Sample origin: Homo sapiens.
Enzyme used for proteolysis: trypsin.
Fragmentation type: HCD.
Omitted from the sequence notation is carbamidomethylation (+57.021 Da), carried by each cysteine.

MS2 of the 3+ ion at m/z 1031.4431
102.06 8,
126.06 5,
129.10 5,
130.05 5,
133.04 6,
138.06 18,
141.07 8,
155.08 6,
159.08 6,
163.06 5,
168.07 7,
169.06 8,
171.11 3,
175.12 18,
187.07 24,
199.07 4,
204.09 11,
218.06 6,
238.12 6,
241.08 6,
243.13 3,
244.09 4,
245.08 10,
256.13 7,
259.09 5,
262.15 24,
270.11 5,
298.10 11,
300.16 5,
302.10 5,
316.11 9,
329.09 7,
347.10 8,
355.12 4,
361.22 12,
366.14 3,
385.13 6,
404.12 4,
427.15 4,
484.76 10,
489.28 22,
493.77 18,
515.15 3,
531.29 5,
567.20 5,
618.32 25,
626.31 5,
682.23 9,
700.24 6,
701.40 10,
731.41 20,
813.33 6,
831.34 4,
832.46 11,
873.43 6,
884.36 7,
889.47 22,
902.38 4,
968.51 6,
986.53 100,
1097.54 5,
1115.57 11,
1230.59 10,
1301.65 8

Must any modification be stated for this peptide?
No, nothing to report.

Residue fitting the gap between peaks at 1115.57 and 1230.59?
The spacing comes out at 115.02. That corresponds to aspartate (D), residue mass 115.03.

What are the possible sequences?
EGEEGTDLALEDEGEGCADEPGTLEQVSR
Confidence: 99%

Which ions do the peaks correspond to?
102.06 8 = a1,
126.06 5 = none,
129.10 5 = none,
130.05 5 = none,
133.04 6 = Imm-C(cam),
138.06 18 = none,
141.07 8 = none,
155.08 6 = internal-PG,
159.08 6 = a2,
163.06 5 = none,
168.07 7 = none,
169.06 8 = b2-H2O,
171.11 3 = none,
175.12 18 = y1,
187.07 24 = b2,
199.07 4 = none,
204.09 11 = none,
218.06 6 = internal-GC,
238.12 6 = internal-PGT-H2O,
241.08 6 = internal-EE-H2O,
243.13 3 = internal-LE,
244.09 4 = internal-GEG,
245.08 10 = internal-ED,
256.13 7 = internal-PGT,
259.09 5 = internal-EE,
262.15 24 = y2,
270.11 5 = none,
298.10 11 = b3-H2O,
300.16 5 = internal-DLA,
302.10 5 = internal-DEG,
316.11 9 = b3,
329.09 7 = internal-EGC-H2O,
347.10 8 = internal-EGC,
355.12 4 = none,
361.22 12 = y3,
366.14 3 = none,
385.13 6 = none,
404.12 4 = internal-GEGC,
427.15 4 = b4-H2O,
484.76 10 = y9-H2O²⁺,
489.28 22 = y4,
493.77 18 = y9²⁺,
515.15 3 = none,
531.29 5 = none,
567.20 5 = none,
618.32 25 = y5,
626.31 5 = internal-PGTLEQ,
682.23 9 = none,
700.24 6 = b7-H2O,
701.40 10 = none,
731.41 20 = y6,
813.33 6 = b8-H2O,
831.34 4 = b8,
832.46 11 = y7,
873.43 6 = none,
884.36 7 = b9-H2O,
889.47 22 = y8,
902.38 4 = b9,
968.51 6 = y9-H2O,
986.53 100 = y9,
1097.54 5 = none,
1115.57 11 = y10,
1230.59 10 = y11,
1301.65 8 = none

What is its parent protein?
FYVE, RhoGEF and PH domain-containing protein 5 (FGD5, Q6ZNL6), residues 134 to 162.

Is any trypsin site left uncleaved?
No, none.

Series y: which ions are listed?
y1, y2, y3, y4, y5, y6, y7, y8, y9, y10 and y11.